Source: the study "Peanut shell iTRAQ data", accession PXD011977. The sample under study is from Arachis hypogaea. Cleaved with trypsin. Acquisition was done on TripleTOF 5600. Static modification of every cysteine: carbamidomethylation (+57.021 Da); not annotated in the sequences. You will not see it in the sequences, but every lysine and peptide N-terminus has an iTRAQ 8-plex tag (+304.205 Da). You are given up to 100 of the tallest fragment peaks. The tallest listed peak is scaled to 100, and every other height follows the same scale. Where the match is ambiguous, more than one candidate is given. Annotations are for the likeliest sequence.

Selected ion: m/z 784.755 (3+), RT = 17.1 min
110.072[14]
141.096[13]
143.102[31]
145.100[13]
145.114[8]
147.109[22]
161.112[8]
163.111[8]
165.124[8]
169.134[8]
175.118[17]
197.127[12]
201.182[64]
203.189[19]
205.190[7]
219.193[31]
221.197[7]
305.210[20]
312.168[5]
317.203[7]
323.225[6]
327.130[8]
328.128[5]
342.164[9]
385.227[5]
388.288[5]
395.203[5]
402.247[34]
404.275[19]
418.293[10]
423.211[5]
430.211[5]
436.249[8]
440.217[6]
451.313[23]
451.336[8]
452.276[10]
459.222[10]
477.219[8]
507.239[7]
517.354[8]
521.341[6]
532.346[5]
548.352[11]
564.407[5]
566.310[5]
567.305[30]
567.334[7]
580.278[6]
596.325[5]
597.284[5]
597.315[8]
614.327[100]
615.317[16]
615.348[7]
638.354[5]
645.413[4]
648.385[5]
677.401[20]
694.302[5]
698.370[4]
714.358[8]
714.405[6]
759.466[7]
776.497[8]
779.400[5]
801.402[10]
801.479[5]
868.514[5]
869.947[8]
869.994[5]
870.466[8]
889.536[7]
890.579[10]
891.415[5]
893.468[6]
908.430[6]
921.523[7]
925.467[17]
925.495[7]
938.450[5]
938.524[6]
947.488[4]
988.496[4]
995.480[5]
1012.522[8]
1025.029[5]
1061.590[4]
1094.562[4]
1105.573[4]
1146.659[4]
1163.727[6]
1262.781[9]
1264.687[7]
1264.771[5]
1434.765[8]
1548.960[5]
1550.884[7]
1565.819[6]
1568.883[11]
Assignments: 175.118 (y(1) +R) | 402.247 (y(3) +NL) | 614.327 (y(5) +PD) | 925.467 (y(8) +PVD) | 893.468 (y(13)++) | 452.276 (b(1) +F) | 567.305 (b(2) +D) | 714.358 (b(3) +F) | 801.402 (b(4) +S) | 938.450 (b(5) +H) | 995.480 (b(6) +G) | 714.405 (b(7)++ +K) | 596.325 (y(5)-H2O) | 597.284 (y(5)-NH3) | 908.430 (y(8)-NH3) | 327.130 (internal PDN) | 110.072 (H immonium) | 305.210 (whole tag)
First choice: FDFSHGKPVDPDNLR
Match confidence: confident, 99%
Modified residues: only the fixed ones
Elemental formula: C92[13C]14H162N28[15N]2O30
Explained intensity: 29%
Observed mass: 2351.243 Da